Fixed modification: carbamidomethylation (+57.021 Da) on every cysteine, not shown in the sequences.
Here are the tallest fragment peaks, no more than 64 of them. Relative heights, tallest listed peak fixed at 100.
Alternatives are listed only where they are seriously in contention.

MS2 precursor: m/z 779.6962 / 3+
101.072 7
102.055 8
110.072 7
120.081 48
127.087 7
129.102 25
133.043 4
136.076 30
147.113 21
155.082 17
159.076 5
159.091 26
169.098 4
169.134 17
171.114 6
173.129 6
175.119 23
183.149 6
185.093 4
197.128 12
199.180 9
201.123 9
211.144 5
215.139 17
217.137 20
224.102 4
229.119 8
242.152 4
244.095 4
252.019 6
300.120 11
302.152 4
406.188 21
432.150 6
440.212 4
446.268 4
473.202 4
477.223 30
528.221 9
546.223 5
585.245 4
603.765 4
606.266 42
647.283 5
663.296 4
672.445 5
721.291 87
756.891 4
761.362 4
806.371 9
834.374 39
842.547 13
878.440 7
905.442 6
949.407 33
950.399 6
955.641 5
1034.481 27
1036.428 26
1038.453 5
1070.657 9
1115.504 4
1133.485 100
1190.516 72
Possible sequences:
* IMGLEDFVEIGPSDLDEAACR	99%
Modified residues: only the fixed ones
Precursor error: +0.1 ppm
Share of listed intensity explained: 67%
Backbone bonds with an ion: 14 of 20
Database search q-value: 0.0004
Measured neutral mass: 2336.067 Da
Fragment assignments:
101.072 7 n/a
102.055 8 immonium E
110.072 7 n/a
120.081 48 immonium F
127.087 7 internal-GP-CO
129.102 25 n/a
133.043 4 immonium C(cam)
136.076 30 n/a
147.113 21 n/a
155.082 17 internal-GP
159.076 5 n/a
159.091 26 n/a
169.098 4 n/a
169.134 17 n/a
171.114 6 internal-GL
173.129 6 n/a
175.119 23 y1
183.149 6 n/a
185.093 4 internal-PS
197.128 12 n/a
199.180 9 n/a
201.123 9 internal-VE-CO
211.144 5 n/a
215.139 17 n/a
217.137 20 a2
224.102 4 n/a
229.119 8 internal-VE
242.152 4 n/a
244.095 4 n/a
252.019 6 n/a
300.120 11 internal-PSD
302.152 4 b3
406.188 21 y3
432.150 6 n/a
440.212 4 n/a
446.268 4 n/a
473.202 4 n/a
477.223 30 y4
528.221 9 n/a
546.223 5 n/a
585.245 4 n/a
603.765 4 n/a
606.266 42 y5
647.283 5 n/a
663.296 4 n/a
672.445 5 n/a
721.291 87 y6
756.891 4 n/a
761.362 4 n/a
806.371 9 b7
834.374 39 y7
842.547 13 n/a
878.440 7 n/a
905.442 6 b8
949.407 33 y8
950.399 6 n/a
955.641 5 n/a
1034.481 27 b9
1036.428 26 y9
1038.453 5 y19-NH3²⁺
1070.657 9 n/a
1115.504 4 n/a
1133.485 100 y10
1190.516 72 y11

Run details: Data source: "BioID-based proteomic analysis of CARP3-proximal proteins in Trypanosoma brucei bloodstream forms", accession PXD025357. In terms of species, the sample is from Trypanosoma brucei. Recorded for this sample: material: cells; time: bloodstream form. Digest: trypsin. Measured on Q Exactive. Fragment m/z values are singly charged equivalents where a charge could be assigned, and as recorded otherwise.